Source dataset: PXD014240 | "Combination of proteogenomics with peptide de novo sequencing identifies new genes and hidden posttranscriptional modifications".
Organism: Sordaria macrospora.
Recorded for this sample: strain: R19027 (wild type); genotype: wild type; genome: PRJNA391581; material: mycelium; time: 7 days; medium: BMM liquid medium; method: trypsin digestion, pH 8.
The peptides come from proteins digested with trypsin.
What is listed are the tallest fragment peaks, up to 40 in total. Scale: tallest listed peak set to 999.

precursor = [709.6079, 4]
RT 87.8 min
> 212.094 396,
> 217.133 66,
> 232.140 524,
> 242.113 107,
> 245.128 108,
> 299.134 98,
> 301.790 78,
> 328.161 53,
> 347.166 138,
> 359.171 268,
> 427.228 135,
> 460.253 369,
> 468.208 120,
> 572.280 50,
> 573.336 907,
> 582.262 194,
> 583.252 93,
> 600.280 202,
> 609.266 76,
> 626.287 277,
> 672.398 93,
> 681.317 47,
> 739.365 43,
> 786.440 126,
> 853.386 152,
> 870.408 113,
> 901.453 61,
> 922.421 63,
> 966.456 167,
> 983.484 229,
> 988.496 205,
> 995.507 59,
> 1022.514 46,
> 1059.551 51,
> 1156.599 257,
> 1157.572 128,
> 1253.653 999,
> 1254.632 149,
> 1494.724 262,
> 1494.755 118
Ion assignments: 232.140 is y2 +GR; 347.166 is y3 +N(deam); 460.253 is y4 +L; 573.336 is y5 +L; 672.398 is y6 +V; 786.440 is y7 +N; 988.496 is y9 +SD; 1059.551 is y10 +A; 1156.599 is y11 +P; 1253.653 is y12 +P; 1494.755 is y15 +PGS; 1254.632 is y24^2+; 328.161 is b3 +VNN; 626.287 is b6 +PSN; 870.408 is b8 +PF; 983.484 is b9 +I; 739.365 is y15-NH3^2+; 609.266 is b6-NH3; 853.386 is b8-NH3; 966.456 is b9-NH3; 217.133 is internal PF-CO; 242.113 is internal PGS; 245.128 is internal PF; 299.134 is internal NPS; 359.171 is internal NPF; 468.208 is internal PPASD; 600.280 is internal PNFPGS
Best match: VNNPSNPFIPNFPGSPPASDNVLLN(deam)GR
ID confidence: very high, 99%
Other contenders: none
Calculated mass: 2834.3988 Da
Explained intensity: 79%
Bond coverage: 15 of 26
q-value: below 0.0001
Protein: laccase (SMACR_08663, A0A8S8ZMV0)
Taxon: Sordaria macrospora
Measured neutral mass: 2834.402 Da